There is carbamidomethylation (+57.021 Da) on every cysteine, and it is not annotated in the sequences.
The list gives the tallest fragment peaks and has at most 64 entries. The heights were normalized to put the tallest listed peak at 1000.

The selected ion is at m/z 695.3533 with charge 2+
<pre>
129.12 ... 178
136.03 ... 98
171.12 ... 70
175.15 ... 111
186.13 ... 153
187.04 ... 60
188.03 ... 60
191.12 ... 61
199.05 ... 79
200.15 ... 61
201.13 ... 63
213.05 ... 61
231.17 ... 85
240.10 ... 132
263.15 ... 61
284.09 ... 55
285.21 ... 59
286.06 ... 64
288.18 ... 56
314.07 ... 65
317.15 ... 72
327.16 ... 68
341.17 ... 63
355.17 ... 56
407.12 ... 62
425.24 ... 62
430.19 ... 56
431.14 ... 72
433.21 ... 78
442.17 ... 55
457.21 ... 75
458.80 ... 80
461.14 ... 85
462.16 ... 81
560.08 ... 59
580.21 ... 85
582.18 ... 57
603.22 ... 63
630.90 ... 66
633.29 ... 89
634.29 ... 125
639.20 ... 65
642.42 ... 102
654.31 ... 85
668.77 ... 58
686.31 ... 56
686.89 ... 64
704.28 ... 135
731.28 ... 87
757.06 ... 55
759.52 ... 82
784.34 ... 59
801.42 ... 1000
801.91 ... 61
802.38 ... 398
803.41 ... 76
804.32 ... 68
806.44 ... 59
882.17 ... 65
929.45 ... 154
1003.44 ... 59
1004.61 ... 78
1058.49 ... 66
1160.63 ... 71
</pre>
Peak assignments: y1 (175.15), b2-H2O (213.05), b2 (231.17), y2 (288.18), b3-H2O (314.07), a4 (433.21), b4 (461.14), y9++ (580.21), y10++ (630.90), y5 (704.28), y6-NH3 (784.34), y6 (801.42), y7 (929.45), y8 (1058.49)
Peptide call: ETTEKPWETLR, 99%
Theoretical neutral mass: 1388.6936 Da | Precursor error: -1.1 ppm | Matched intensity: 34% | Bond coverage: 8 of 10 | Species: Trichodesmium erythraeum | Measured neutral mass: 1388.692 Da | Residues the ladder does not order: W7-T9

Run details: This sample is of Trichodesmium erythraeum IMS101 origin. Sample conditions: strain: IMS101. The enzyme used for digestion was trypsin. Instrument for these spectra: Orbitrap Fusion. Fragment tolerance: 0.5 m/z.